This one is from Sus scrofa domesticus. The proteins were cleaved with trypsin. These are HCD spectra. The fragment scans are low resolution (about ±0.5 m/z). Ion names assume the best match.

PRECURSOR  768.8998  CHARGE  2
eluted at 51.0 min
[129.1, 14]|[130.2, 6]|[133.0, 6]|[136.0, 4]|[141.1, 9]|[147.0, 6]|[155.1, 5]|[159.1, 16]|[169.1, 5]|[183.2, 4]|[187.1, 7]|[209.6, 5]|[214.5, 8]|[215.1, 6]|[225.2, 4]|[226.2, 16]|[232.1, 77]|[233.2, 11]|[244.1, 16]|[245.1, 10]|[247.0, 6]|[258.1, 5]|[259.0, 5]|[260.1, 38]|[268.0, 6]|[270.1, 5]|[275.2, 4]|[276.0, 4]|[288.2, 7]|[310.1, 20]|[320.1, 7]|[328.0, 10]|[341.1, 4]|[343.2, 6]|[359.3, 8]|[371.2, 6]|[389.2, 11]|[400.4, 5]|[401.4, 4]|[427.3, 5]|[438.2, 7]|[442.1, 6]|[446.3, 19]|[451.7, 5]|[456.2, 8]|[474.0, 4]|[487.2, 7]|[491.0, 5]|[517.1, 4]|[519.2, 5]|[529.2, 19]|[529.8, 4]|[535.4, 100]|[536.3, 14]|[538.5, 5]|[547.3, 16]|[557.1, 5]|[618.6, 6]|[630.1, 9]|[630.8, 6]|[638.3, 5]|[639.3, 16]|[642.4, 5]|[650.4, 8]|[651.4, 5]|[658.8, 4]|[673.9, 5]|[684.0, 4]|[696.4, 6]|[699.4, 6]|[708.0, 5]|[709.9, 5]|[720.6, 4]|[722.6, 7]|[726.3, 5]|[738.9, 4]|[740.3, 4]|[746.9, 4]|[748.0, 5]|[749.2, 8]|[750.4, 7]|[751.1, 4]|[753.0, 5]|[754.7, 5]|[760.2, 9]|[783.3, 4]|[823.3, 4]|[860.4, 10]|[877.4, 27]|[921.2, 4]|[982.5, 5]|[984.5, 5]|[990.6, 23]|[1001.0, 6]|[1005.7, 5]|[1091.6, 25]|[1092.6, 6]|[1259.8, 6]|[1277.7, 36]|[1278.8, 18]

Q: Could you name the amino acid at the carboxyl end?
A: The residue is lysine (K).

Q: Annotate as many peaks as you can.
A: y1-H2O 129.1, a1 133.0, y1 147.0, W immonium 159.1, a2 232.1, b2 260.1, y2 310.1, y3 438.2, b3 446.3, a4 519.2, b4-H2O 529.2, y4 535.4, y4 isotope 536.3, b4 547.3, y10²⁺ 639.3, b5-H2O 642.4, y5 650.4, parent-H2O²⁺ 760.2, y7-NH3 860.4, y7 877.4, b8-H2O 984.5, y8 990.6, y9 1091.6, y9 isotope 1092.6, y10 1277.7, y10 isotope 1278.8

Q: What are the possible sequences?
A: C[+57.0215]VWTLQVDPKYK (prob. 0.99)

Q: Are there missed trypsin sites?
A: No cut occurred after K10, so the count is 1.